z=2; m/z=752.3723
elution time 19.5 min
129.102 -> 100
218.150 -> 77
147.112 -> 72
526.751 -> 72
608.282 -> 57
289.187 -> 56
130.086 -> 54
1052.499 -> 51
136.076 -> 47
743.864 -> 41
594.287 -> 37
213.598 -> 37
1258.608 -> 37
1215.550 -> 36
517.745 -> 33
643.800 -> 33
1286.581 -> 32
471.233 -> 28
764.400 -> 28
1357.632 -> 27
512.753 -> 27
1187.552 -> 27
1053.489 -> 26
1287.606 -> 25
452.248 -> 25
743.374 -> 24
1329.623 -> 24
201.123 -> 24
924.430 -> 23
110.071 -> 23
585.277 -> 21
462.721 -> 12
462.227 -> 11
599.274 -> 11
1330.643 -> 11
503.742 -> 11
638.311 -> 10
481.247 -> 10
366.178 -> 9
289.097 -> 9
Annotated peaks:
- 147.112: y1 +K
- 218.150: y2 +A
- 289.187: y3 +A
- 452.248: y4 +Y
- 638.311: y10^2+
- 366.178: b3 +EVH
- 764.400: b6 +RLE
- 924.430: b7 +C[Carbamidomethyl]
- 462.721: b7^2+
- 1052.499: b8 +Q
- 526.751: b8^2+
- 1215.550: b9 +Y
- 608.282: b9^2+
- 1286.581: b10 +A
- 643.800: b10^2+
- 1357.632: b11 +A
- 129.102: y1-H2O
- 130.086: y1-NH3
- 1258.608: y10-NH3
- 517.745: b8-H2O^2+
- 599.274: b9-H2O^2+
- 201.123: a2
- 743.374: precursor-H2O^2+
- 743.864: precursor-NH3^2+
- 289.097: internal C[Carbamidomethyl]Q
- 110.071: imm H
- 136.076: imm Y
Leading candidate: EVHRLEC[Carbamidomethyl]QYAAK
Conf.: very high
Modified residues: carbamidomethylation on C7
Formula: C64H102N20O20S
Theoretical neutral mass: 1502.7300 Da
Matched intensity: 78%
Species: Dreissena polymorpha
Neutral mass: 1502.730 Da

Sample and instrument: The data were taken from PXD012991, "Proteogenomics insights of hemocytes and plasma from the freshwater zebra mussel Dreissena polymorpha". The sample was sourced from Dreissena polymorpha. Enzyme used for proteolysis: trypsin. Acquisition instrument: Q Exactive.